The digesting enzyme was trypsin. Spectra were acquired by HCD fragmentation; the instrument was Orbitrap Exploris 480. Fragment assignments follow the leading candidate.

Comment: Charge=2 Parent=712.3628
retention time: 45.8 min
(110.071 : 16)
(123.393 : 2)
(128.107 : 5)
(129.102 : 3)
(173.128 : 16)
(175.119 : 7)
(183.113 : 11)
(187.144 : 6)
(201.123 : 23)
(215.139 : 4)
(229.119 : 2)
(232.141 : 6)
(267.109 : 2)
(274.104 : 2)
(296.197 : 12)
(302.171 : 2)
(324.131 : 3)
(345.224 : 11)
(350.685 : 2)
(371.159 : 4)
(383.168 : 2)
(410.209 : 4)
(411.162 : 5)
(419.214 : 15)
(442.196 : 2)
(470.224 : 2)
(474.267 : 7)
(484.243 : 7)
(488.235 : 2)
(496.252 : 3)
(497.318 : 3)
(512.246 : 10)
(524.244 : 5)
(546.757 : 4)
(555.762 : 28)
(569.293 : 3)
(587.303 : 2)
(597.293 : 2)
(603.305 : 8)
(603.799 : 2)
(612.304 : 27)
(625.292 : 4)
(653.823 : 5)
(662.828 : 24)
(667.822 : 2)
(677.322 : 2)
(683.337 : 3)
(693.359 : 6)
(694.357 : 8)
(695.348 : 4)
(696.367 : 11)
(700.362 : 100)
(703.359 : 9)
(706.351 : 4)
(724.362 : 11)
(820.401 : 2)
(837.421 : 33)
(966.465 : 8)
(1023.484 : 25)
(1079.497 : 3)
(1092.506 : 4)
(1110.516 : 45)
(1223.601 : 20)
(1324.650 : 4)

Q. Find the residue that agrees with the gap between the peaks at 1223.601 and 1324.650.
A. The match is threonine (T): gap 101.049, residue mass 101.048.

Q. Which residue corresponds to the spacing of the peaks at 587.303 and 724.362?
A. The residue mass of histidine (H) is 137.059, which matches the gap of 137.059.

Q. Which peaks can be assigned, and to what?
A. 110.071 = Imm-H | 173.128 = a2 | 175.119 = y1 | 183.113 = b2-18 | 187.144 = internal TL-28 | 201.123 = b2 | 215.139 = internal TL | 232.141 = y2 | 267.109 = internal EH | 274.104 = internal SGE | 296.197 = b3-18 | 302.171 = internal TLS | 324.131 = internal GEH | 345.224 = y3 | 350.685 = y6^2+ | 410.209 = y7-18^2+ | 411.162 = internal SGEH | 419.214 = y7^2+ | 474.267 = y4 | 512.246 = y9^2+ | 546.757 = y10-18^2+ | 555.762 = y10^2+ | 569.293 = b6-18 | 587.303 = b6 | 603.305 = y5 | 612.304 = y11^2+ | 653.823 = y12-18^2+ | 662.828 = y12^2+ | 683.337 = y6-17 | 696.367 = a7 | 700.362 = y6 | 703.359 = precursor-18^2+ | 706.351 = b7-18 | 724.362 = b7 | 820.401 = y7-17 | 837.421 = y7 | 966.465 = y8 | 1023.484 = y9 | 1079.497 = b10 | 1092.506 = y10-18 | 1110.516 = y10 | 1223.601 = y11 | 1324.650 = y12

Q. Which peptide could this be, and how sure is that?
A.
1) VTLSGEHPEELGR - 99%

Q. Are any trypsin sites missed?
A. Count: 0.

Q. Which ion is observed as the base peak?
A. Ion y6 is the peak at m/z 700.362: the last 6 residues (PEELGR), charge 1+.